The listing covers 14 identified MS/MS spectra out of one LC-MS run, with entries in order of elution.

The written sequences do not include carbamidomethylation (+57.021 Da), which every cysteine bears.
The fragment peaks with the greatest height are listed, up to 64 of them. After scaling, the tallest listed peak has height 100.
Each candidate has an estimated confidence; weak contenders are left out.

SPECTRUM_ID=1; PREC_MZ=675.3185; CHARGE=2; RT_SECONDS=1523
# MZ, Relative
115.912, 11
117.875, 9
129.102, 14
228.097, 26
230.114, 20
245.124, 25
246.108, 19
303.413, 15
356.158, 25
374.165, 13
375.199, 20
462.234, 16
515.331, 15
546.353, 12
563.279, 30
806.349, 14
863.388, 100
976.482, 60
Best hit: SGTQLGNETSNNK, very high
PTMs: none
Fragment ions:
863.388  y8
976.482  y9
563.279  y5
228.097  b3-H2O
356.158  b4-H2O
375.199  y3
230.114  internal TQ
246.108  b3
462.234  y4
129.102  y1-H2O
806.349  y7
374.165  b4

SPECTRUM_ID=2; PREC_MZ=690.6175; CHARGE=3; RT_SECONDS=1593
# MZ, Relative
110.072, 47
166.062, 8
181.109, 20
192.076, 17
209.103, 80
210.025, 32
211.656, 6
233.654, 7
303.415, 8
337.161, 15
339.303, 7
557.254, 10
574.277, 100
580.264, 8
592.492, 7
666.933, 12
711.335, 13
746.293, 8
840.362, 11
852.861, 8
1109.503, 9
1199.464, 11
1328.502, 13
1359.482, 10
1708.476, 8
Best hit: AHQGNAYEEDDEHPGMNR, high
PTMs: none
Fragment ions:
574.277  y5
209.103  b2
110.072  imm. H
181.109  a2
337.161  b3
711.335  y6
1328.502  y11
666.933  y17+++
1199.464  y10
840.362  y7
557.254  y5-NH3
1359.482  b12
746.293  y12++

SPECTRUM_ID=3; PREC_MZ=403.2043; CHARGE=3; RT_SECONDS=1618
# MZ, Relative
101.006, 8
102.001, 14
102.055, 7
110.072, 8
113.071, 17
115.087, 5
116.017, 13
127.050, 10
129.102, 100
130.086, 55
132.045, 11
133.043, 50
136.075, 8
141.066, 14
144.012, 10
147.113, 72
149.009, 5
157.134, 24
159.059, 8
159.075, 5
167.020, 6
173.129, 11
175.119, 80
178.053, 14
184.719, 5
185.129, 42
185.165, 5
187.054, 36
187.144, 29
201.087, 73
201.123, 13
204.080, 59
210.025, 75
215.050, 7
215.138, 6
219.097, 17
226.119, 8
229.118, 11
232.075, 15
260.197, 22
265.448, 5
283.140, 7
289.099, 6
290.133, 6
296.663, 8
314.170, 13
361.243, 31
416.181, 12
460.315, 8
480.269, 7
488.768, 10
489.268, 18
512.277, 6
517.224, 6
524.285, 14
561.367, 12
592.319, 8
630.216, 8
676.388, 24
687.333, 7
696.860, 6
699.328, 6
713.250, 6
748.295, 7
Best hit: CAGDKDTVTIK, very high
PTMs: only the fixed ones
Fragment ions:
129.102  y1-H2O
147.113  y1
204.080  a2
130.086  y1-NH3
133.043  a1
361.243  y3
676.388  y6
260.197  y2
232.075  b2
524.285  y10++
416.181  internal GDKD
561.367  y5
488.768  y9++
460.315  y4
630.216  b6-NH3
748.295  b7
289.099  b3

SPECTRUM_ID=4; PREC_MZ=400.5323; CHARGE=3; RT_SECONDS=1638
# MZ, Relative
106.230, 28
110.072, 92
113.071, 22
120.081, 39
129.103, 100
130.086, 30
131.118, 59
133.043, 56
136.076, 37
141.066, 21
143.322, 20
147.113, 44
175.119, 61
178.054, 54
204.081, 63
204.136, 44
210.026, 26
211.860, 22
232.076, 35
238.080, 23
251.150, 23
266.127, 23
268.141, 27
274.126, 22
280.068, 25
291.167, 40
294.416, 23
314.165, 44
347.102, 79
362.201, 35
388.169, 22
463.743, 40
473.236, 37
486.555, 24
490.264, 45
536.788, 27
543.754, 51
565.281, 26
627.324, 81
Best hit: ICADIHQASGK, very high
PTMs: only the fixed ones
Fragment ions:
129.103  y1-H2O
110.072  imm. H
627.324  y6
347.102  internal CAD
133.043  imm. C(cam)
543.754  y10++
490.264  y5
147.113  y1
204.136  y2
314.165  y6++
463.743  y9++
291.167  y3
473.236  y5-NH3
362.201  y4
130.086  y1-NH3
274.126  b2

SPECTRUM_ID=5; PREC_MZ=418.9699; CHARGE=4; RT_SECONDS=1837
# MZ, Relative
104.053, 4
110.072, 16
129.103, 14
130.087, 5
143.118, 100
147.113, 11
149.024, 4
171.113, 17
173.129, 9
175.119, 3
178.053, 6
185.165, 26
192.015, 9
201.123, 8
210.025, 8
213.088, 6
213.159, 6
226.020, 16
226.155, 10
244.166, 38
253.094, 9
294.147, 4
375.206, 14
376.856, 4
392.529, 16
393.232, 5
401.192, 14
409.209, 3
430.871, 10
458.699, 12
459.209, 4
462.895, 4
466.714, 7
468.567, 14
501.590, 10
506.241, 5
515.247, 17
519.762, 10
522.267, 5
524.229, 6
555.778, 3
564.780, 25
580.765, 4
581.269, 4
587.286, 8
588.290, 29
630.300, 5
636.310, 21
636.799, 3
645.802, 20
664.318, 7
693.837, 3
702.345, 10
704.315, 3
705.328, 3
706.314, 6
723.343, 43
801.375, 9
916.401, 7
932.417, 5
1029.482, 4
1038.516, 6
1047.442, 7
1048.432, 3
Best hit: GLVLDHGTRHPDMPK, very high
PTMs: none
Fragment ions:
143.118  a2
244.166  y2
588.290  y10++
185.165  internal LV-CO
645.802  y11++
171.113  b2
392.529  y10+++
110.072  imm. H
375.206  y3
468.567  y12+++
129.103  y1-H2O
147.113  y1
519.762  y9++
702.345  y12++
501.590  y13+++
226.155  y2-H2O
430.871  y11+++
253.094  internal DH
587.286  y5
213.088  internal PD
213.159  internal LV
1038.516  y9
130.087  y1-NH3
294.147  y5++
104.053  imm. M
693.837  y12-NH3++
636.799  y11-H2O++

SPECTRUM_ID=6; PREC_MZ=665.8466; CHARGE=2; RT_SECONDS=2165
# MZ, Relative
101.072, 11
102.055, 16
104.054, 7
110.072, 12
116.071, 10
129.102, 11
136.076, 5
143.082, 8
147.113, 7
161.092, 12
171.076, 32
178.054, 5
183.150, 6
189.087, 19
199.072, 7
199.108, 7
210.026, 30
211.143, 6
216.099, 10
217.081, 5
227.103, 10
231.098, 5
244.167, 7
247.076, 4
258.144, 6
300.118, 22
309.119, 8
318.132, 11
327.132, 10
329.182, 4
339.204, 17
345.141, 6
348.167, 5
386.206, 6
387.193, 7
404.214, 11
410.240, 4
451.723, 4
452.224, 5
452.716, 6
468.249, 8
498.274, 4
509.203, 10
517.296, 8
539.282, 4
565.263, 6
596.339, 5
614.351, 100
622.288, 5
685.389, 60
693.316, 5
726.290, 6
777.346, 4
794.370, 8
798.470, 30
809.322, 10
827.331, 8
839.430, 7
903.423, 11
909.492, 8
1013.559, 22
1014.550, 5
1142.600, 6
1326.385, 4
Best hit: STESQLAPLQEK, very high
PTMs: none
Fragment ions:
614.351  y5
685.389  y6
171.076  b2-H2O
798.470  y7
300.118  b3-H2O
1013.559  y9
189.087  b2
339.204  internal PLQ
102.055  imm. E
161.092  a2
318.132  b3
404.214  y3
129.102  y1-H2O
101.072  imm. Q
216.099  internal SQ
327.132  internal ESQ-H2O
517.296  y4
909.492  y8-NH3
468.249  internal PLQE
387.193  y3-NH3
199.072  internal ES-H2O
147.113  y1
386.206  y3-H2O
1142.600  y10
258.144  y2-H2O
211.143  internal PL
183.150  internal PL-CO
345.141  internal ESQ
596.339  y5-H2O
217.081  internal ES
231.098  internal TE
498.274  y9-H2O++
329.182  internal SQL
410.240  internal QLAP

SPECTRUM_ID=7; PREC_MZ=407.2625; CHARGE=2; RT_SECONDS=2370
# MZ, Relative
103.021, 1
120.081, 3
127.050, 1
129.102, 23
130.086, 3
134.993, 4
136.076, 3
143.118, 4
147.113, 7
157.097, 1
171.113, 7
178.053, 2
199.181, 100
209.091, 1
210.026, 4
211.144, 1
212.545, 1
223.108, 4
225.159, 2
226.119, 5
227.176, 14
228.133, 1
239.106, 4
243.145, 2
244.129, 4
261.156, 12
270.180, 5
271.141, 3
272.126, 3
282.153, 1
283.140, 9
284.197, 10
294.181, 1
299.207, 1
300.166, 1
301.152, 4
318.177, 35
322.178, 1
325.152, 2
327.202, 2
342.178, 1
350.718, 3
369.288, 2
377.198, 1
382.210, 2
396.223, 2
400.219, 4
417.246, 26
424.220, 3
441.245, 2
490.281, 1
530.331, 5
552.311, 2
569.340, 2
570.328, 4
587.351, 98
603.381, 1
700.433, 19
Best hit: LIGLVGNK, very high
PTMs: none
Fragment ions:
199.181  a2
587.351  y6
318.177  y3
417.246  y4
129.102  y1-H2O
700.433  y7
227.176  b2
261.156  y2
284.197  b3
147.113  y1
171.113  internal IG
270.180  internal GLV
530.331  y5
301.152  y3-NH3
570.328  y6-NH3
143.118  internal IG-CO
244.129  y2-NH3
400.219  y4-NH3
130.086  y1-NH3
350.718  y7++
271.141  internal VGN
243.145  y2-H2O
327.202  internal GLVG
157.097  internal VG
300.166  y3-H2O
294.181  y6++

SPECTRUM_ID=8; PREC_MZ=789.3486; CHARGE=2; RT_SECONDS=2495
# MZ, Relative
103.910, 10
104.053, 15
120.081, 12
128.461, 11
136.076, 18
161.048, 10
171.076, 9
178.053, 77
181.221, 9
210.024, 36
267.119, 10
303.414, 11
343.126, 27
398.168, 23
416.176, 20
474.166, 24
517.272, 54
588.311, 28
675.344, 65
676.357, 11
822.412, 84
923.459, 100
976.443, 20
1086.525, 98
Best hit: ESSGMYTFSAPTSGR, high
PTMs: none
Fragment ions:
923.459  y9
1086.525  y10
822.412  y8
675.344  y7
517.272  y5
588.311  y6
343.126  b4-H2O
474.166  b5-H2O
136.076  imm. Y
104.053  imm. M
120.081  imm. F

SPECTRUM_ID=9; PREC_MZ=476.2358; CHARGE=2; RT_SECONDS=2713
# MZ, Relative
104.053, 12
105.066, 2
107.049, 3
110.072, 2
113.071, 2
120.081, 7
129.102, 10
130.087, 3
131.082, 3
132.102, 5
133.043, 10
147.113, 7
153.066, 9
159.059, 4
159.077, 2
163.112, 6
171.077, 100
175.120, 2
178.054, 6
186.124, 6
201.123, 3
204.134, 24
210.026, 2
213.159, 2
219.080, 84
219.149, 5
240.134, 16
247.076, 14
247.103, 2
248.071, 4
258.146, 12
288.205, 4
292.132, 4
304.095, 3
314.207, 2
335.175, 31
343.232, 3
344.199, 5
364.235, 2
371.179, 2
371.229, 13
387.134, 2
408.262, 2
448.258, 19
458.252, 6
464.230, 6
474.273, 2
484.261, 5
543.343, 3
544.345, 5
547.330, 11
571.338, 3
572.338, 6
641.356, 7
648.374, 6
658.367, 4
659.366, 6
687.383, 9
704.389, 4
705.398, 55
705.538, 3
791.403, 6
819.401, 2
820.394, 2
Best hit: DMGTVLMGK, very high
PTMs: none
Fragment ions:
219.080  a2
705.398  y7
335.175  y3
204.134  y2
448.258  y4
240.134  internal GTV-H2O
247.076  b2
371.229  internal GTVL
104.053  imm. M
258.146  internal GTV
547.330  y5
129.102  y1-H2O
687.383  y7-H2O
147.113  y1
648.374  y6
186.124  y2-H2O
344.199  y7-H2O++
304.095  b3
130.087  y1-NH3
201.123  internal TV
131.082  internal GT-CO
159.077  internal GT
314.207  internal TVL
387.134  b4-H2O
819.401  y8-NH3
213.159  internal VL

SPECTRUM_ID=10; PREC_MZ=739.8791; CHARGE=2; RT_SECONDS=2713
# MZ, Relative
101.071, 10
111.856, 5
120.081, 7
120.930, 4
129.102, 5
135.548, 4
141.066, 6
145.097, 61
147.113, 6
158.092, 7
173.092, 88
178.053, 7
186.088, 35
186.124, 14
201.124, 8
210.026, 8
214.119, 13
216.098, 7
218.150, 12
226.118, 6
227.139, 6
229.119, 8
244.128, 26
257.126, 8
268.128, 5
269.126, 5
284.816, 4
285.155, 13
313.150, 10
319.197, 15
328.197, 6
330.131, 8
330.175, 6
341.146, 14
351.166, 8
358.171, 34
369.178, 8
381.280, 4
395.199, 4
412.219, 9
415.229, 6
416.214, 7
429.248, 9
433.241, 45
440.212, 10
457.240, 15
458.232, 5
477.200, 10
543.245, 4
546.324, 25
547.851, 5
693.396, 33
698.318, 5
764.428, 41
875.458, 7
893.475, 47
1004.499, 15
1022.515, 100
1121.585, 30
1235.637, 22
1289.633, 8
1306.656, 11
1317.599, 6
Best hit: TAANVEEAFINTAK, very high
PTMs: none
Fragment ions:
1022.515  y9
173.092  b2
145.097  a2
893.475  y8
433.241  y4
764.428  y7
186.088  internal AN
358.171  b4
693.396  y6
1121.585  y10
244.128  b3
546.324  y5
1235.637  y11
457.240  b5
1004.499  y9-H2O
319.197  y3
341.146  b4-NH3
186.124  internal NV-CO
214.119  internal NV
285.155  internal ANV
218.150  y2
1306.656  y12
477.200  internal EEAF
440.212  b5-NH3
429.248  a5
257.126  internal AAN
201.124  y2-NH3
330.131  internal EEA
1289.633  y12-NH3
229.119  internal VE
120.081  imm. F
875.458  y8-H2O
216.098  internal NT
158.092  internal AN-CO
416.214  y4-NH3
415.229  y4-H2O
147.113  y1
330.175  a4
226.118  b3-H2O
129.102  y1-H2O

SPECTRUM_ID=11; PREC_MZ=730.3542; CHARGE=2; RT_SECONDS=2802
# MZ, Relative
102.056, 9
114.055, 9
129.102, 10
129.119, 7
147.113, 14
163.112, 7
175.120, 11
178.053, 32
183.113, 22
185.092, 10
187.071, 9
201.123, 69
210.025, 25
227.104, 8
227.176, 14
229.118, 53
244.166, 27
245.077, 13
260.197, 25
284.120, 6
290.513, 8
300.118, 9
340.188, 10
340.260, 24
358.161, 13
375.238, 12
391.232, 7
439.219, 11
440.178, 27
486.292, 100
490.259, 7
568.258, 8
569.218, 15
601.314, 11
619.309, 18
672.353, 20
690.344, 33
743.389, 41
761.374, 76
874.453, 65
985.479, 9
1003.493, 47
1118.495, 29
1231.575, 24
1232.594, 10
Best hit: EVLDEMAADPELK, very high
PTMs: none
Fragment ions:
486.292  y4
201.123  a2
229.118  b2
1003.493  y9
743.389  y7
1118.495  y10
260.197  y2
1231.575  y11
672.353  y6
147.113  y1
245.077  internal DE
358.161  internal LDE
439.219  b4-H2O
601.314  y5
340.188  internal PEL
129.102  y1-H2O
102.056  a1
187.071  internal AD
985.479  y9-H2O
568.258  b5-H2O
227.104  internal PE

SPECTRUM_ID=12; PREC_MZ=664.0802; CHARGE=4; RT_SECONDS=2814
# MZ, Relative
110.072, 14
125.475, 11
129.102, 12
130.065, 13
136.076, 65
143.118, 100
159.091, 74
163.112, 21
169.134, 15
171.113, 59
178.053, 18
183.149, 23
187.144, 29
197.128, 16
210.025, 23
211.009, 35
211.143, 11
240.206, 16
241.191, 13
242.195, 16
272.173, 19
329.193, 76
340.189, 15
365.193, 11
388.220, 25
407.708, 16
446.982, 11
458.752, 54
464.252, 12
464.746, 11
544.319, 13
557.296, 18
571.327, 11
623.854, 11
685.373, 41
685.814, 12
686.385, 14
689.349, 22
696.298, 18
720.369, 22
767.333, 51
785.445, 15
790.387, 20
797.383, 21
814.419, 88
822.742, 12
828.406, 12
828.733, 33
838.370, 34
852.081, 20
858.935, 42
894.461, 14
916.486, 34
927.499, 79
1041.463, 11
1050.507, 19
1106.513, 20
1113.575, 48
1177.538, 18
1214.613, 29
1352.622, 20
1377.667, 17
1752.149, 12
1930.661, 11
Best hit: VADTDGGHLAPLEYTWLENNKPGR, very high
PTMs: none
Fragment ions:
143.118  a2
814.419  y7
927.499  y8
329.193  y3
159.091  imm. W
136.076  imm. Y
171.113  b2
1113.575  y9
858.935  y14++
685.373  y6
828.733  y22+++ M+1
1214.613  y10
183.149  internal PL-CO
689.349  y11++
797.383  y7-NH3
852.081  y23+++
557.296  y9++
1377.667  y11
407.708  y7++
340.189  internal PLE
110.072  imm. H
894.461  y15++
464.252  y8++
828.406  y22+++
365.193  internal GGHL
571.327  y5
211.143  internal PL

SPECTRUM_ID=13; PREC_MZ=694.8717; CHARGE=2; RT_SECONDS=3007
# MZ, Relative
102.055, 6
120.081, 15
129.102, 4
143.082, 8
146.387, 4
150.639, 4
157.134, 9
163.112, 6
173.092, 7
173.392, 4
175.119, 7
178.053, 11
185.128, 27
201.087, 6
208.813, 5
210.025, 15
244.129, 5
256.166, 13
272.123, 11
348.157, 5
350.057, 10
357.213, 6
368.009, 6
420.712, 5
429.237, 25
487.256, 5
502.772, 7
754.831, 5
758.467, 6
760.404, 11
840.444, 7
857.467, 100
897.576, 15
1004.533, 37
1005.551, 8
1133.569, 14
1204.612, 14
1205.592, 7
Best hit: LAAEFPQCALLR, very high
PTMs: only the fixed ones
Fragment ions:
857.467  y7
1004.533  y8
185.128  b2
429.237  y7++
120.081  imm. F
1204.612  y10
1133.569  y9
256.166  b3
272.123  internal AAE
157.134  a2
143.082  internal AA
840.444  y7-NH3
175.119  y1
502.772  y8++
173.092  internal AE-CO
201.087  internal AE
102.055  imm. E
348.157  internal AEF

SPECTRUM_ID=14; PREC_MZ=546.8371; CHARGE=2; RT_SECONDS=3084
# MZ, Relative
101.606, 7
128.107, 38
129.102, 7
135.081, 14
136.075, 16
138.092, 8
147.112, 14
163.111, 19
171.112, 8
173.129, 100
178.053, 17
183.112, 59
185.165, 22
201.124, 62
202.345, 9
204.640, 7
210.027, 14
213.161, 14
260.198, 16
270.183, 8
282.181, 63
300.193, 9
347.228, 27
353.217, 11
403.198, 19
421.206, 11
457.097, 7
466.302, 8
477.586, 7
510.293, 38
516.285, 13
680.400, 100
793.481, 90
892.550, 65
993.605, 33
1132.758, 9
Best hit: VTVLGIYSIK, very high
PTMs: none
Fragment ions:
680.400  y6
173.129  a2
793.481  y7
892.550  y8
282.181  b3-H2O
201.124  b2
183.112  b2-H2O
510.293  y4
993.605  y9
347.228  y3
185.165  internal VL-CO
136.075  imm. Y
260.198  y2
147.112  y1
213.161  internal VL
421.206  internal GIYS
300.193  b3
171.112  internal LG
270.183  internal VLG
129.102  y1-H2O

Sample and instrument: Protease: trypsin. MS2 spectra: HCD, acquired on Q Exactive.